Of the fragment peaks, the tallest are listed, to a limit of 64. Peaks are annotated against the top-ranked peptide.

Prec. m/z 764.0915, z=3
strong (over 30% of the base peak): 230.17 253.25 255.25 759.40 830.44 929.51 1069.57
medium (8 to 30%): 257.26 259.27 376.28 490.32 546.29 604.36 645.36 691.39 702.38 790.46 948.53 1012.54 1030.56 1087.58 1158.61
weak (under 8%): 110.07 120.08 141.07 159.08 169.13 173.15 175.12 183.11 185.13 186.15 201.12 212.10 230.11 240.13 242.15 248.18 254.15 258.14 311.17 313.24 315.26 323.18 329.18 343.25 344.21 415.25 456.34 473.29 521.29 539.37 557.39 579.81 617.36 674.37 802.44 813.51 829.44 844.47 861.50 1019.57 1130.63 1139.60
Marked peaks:
- 376.28: y1 +K(tmt)
- 490.32: y2 +N
- 604.36: y3 +N
- 691.39: y4 +S
- 790.46: y5 +V
- 861.50: y6 +A
- 948.53: y7 +S
- 1019.57: y8 +A
- 344.21: b1 +(tmt)-N
- 415.25: b2 +A
- 546.29: b3 +M
- 645.36: b4 +V
- 702.38: b5 +G
- 759.40: b6 +G
- 830.44: b7 +A
- 929.51: b8 +V
- 1030.56: b9 +T
- 1087.58: b10 +G
- 1158.61: b11 +A
- 473.29: y2-NH3
- 674.37: y4-NH3
- 844.47: y6-NH3
- 1012.54: b9-H2O
- 1069.57: b10-H2O
- 617.36: a4
- 802.44: a7
- 141.07: int(TG-H2O)
- 159.08: int(TG)
- 183.11: int(VT-H2O)
- 185.13: int(AL)
- 201.12: int(VT)
- 212.10: int(TGA-H2O)
- 230.11: int(TGA)
- 240.13: int(VTG-H2O)
- 242.15: int(GAL)
- 258.14: int(VTG)
- 329.18: int(GAVT)
- 230.17: intact tag
Top candidate: (tmt)-NAMVGGAVTGALASAVSNNK(tmt) (confident, 99%)
PTMs: a TMT 6/10/11-plex tag on the N-terminus and a TMT 6/10/11-plex tag on K20 | Formula: C91[13C]8H170N26[15N]2O31S | Explained intensity: 77% | Protein's organism: Pisum sativum

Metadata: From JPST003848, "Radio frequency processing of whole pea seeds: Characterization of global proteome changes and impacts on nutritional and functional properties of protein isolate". Sample organism: Lathyrus oleraceus subsp. oleraceus. Digest: trypsin. The mass spectrometer used for acquisition was Q Exactive.